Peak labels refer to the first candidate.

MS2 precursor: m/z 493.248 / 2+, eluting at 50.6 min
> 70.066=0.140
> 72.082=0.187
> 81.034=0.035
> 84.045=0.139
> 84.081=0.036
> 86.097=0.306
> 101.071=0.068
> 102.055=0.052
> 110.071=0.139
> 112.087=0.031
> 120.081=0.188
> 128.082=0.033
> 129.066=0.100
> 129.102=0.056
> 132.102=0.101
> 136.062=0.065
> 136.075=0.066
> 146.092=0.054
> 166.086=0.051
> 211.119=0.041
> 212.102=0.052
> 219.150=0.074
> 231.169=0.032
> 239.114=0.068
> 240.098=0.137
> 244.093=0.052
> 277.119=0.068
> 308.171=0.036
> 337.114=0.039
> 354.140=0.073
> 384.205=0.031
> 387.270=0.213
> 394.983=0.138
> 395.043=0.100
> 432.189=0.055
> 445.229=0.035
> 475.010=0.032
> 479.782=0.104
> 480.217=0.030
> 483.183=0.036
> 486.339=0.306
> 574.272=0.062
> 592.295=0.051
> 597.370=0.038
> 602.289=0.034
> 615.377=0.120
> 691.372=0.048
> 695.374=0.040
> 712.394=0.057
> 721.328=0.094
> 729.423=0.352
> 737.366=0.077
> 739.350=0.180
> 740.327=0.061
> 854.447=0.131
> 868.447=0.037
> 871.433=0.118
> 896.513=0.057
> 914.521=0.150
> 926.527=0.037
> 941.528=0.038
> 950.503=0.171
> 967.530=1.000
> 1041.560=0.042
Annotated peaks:
| m/z | ion |
|---|---|
| 120.081 | imm(F) |
| 72.082 | imm(V) |
| 739.350 | y6 |
| 110.071 | imm(H) |
| 84.045 | imm(E-H2O) |
| 721.328 | y6-H2O |
| 219.150 | a2 |
| 277.119 | y2-H2O |
| 432.189 | y3 |
| 102.055 | imm(E) |
| 166.086 | y1 |
| 691.372 | b6 |
| 602.289 | y5 |
| 384.205 | b3 |
Peptide call: VFHAVHEF (confidence 98%)
Modifications: none | Calculated monoisotopic mass: 984.4818 Da | Backbone bonds with an ion: 5 of 7 | From protein: Rap guanine nucleotide exchange factor 6 (RAPGEF6, Q8TEU7) | Protein's organism: Homo sapiens | Observed mass: 984.481 Da | Order not fixed by the main ion series: V1-F2, A4-V5
Another precursor seems to contribute: QQNEVRVL [z=2] - y1 132.102, y2 231.169, y3 387.270, y4 486.339, y6 729.423, b7 854.447

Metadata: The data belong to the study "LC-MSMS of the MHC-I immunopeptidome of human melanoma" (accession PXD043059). This sample is of Homo sapiens origin. No protease step here; the peptides were measured undigested. Analysis was carried out on orbitrap.